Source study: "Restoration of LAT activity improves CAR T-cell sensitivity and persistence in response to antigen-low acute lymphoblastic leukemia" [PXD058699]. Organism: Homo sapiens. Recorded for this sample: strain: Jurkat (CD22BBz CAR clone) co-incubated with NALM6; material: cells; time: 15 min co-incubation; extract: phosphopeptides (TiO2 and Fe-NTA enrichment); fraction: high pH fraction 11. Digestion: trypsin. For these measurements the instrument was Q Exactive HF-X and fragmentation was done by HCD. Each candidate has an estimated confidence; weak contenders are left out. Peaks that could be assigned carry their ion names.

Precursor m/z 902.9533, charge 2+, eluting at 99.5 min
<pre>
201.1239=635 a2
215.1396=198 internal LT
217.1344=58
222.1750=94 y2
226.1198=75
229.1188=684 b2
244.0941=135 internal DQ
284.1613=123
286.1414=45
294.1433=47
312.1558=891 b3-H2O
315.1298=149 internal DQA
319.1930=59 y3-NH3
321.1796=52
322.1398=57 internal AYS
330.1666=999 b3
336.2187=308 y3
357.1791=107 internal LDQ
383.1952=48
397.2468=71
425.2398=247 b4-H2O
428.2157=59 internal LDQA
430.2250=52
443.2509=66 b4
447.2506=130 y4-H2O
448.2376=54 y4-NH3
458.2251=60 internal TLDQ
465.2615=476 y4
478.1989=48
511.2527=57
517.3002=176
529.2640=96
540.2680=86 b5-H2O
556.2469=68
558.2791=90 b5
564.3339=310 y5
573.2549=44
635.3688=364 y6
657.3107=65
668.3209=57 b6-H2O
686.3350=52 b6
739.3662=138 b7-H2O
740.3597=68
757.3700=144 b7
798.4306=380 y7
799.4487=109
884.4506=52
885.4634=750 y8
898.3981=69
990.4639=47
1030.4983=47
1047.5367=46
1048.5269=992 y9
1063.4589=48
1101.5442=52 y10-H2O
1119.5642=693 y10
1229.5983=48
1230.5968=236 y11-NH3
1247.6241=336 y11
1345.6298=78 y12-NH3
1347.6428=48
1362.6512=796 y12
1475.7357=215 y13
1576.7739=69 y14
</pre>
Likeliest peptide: DLTLDQAYSYAVENAK[Label:2H(4)] (99%)
Modifications: a SILAC label on K16 | Formula: C79H117[2H]4N19O29 | Monoisotopic mass: 1803.8829 Da | Explained intensity: 87% | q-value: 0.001 | Taxon: Homo sapiens | Observed mass: 1803.892 Da | Stretches of unproven order: D1-L2, A15-K16